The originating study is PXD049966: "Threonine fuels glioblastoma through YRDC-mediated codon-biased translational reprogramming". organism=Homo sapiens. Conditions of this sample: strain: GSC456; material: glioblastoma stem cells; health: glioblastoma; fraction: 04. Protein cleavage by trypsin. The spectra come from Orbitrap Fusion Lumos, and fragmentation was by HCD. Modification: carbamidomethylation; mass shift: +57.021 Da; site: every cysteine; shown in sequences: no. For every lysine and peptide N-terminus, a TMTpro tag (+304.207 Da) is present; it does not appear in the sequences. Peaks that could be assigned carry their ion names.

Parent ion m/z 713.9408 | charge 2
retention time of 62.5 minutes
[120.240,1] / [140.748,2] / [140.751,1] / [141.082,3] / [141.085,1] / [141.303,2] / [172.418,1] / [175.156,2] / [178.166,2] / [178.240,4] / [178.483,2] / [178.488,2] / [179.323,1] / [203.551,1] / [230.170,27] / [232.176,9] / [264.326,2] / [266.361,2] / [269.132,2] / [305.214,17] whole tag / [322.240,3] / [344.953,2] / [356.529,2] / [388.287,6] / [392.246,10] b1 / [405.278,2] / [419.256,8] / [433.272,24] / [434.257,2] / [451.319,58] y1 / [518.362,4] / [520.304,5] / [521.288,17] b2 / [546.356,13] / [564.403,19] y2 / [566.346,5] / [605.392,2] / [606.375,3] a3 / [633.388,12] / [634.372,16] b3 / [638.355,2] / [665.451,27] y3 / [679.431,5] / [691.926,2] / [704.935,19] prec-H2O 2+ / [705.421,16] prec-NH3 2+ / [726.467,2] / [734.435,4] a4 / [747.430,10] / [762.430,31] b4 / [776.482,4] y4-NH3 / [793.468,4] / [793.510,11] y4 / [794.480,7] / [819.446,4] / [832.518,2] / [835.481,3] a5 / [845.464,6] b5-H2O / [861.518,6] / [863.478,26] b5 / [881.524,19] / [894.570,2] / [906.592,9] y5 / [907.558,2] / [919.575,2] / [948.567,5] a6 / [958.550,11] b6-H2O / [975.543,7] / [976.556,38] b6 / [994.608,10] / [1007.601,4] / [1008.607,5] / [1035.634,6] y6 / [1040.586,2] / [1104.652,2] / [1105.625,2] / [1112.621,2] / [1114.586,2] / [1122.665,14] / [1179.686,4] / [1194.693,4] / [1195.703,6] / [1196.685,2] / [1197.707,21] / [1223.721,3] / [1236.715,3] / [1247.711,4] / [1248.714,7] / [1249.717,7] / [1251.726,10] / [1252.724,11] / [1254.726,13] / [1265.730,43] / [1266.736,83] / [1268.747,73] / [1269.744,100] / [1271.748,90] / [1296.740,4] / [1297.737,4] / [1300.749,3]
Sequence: SEIQTLK
Probability correct: 0.99
Modifications: only the fixed ones
Calculated mass: 1425.8688 Da
Precursor error: -1.2 ppm
Matched intensity: 32%
Backbone bonds with an ion: 6 of 6
Protein: E3 ubiquitin/ISG15 ligase TRIM25 (TRIM25, Q14258)
Location: 286-292
Species: Homo sapiens
Order not shown by the fragments: none